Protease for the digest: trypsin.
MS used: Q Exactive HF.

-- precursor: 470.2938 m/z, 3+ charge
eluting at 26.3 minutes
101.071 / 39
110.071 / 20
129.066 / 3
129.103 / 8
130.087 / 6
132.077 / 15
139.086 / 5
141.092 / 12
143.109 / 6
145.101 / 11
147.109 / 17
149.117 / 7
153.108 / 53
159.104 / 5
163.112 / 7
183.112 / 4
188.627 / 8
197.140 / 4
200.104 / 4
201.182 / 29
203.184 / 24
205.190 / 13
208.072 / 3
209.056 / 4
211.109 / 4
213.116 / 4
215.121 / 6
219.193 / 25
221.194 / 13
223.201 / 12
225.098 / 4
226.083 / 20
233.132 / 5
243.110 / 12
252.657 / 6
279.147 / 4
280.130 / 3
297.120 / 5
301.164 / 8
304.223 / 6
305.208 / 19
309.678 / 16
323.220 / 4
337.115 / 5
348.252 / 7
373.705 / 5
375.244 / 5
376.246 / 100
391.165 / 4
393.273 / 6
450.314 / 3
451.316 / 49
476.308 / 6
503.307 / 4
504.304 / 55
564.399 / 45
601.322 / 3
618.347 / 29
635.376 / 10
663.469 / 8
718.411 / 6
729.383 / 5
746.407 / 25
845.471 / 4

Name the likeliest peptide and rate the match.
(itraq8)-AQNQVLK(itraq8)
ID confidence: 99%

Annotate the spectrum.
376.25 = b1; 504.30 = b2; 451.32 = y1; 564.40 = y2; 101.07 = Imm-Q; 618.35 = b3; 746.41 = b4; 305.21 = cleaved tag; 663.47 = y3; 348.25 = a1; 718.41 = a4; 476.31 = a2; 729.38 = b4-NH3; 845.47 = b5; 601.32 = b3-NH3